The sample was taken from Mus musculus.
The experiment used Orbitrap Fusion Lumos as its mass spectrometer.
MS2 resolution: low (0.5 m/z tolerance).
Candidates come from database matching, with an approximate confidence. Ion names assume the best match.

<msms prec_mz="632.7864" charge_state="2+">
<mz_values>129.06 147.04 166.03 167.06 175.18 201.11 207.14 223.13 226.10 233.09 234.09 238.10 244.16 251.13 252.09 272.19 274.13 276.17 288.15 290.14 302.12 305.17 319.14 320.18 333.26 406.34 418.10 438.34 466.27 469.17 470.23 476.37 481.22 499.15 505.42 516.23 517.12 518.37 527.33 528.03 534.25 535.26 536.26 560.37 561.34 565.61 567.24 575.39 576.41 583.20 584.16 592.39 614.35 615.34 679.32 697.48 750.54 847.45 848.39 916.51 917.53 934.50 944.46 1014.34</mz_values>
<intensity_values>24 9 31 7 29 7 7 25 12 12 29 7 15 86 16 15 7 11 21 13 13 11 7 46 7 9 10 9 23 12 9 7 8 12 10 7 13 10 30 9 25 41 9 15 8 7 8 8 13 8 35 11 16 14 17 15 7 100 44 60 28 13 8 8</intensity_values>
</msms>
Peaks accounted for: y1 = 175.18; y5 = 505.42; y6 = 592.39; y7 = 679.32; y8 = 750.54; y9 = 847.45; y10 = 1014.34; y11 2+ = 576.41; b2 = 251.13; b3 = 418.10; y10-H3PO4 = 916.51; y11-H2O 2+ = 567.24; b2-H2O = 233.09; b3-H3PO4 = 320.18; b6-H3PO4 = 575.39; a2 = 223.13; precursor-H3PO4 2+ = 584.16; y9 M+1 = 848.39; y10-H3PO4 M+1 = 917.53
Potential peptides:
1. LHS[Phospho]PASSASTAR | 0.99
Explained intensity: 48% | Backbone bonds with an ion: 8 of 11 | Protein: TBC1 domain family member 8B (Tbc1d8b, A3KGB4) | Location: 1032-1043 | Protein's organism: Mus musculus | Precursor neutral mass: 1263.558 Da | Order not shown by the fragments: A8-A11